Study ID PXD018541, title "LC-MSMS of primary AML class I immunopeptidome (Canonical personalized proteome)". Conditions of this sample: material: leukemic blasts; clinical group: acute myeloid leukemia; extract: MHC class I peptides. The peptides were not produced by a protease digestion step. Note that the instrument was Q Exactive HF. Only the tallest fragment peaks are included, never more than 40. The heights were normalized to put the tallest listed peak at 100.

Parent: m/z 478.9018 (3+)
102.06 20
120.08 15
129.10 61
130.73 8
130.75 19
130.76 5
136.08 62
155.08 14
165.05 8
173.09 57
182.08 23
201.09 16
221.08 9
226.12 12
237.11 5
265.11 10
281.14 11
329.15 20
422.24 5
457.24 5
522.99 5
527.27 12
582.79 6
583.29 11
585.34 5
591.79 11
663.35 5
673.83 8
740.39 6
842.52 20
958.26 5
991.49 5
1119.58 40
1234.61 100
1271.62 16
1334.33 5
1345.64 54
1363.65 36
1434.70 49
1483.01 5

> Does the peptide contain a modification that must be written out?
None.

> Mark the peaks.
Imm-E	102.06
Imm-F	120.08
Imm-Y	136.08
a2	173.09
y1	182.08
b2	201.09
y2	329.15
y3	457.24
y4	585.34
y7	991.49
y8	1119.58
y9	1234.61
y10-H2O	1345.64
y10	1363.65

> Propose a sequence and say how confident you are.
AEDKENYKKFY - 99%

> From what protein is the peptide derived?
Heat shock protein HSP 90-alpha (HSP90AA1, P07900), residues 428 to 438; it is shared, with other genes numbering 1.

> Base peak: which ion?
The signal at m/z 1234.61 is annotated y9: the last 9 residues (DKENYKKFY), charge 1+.

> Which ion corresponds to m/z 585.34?
m/z 585.34, ion y4, the last 4 residues (KKFY), charge 1+.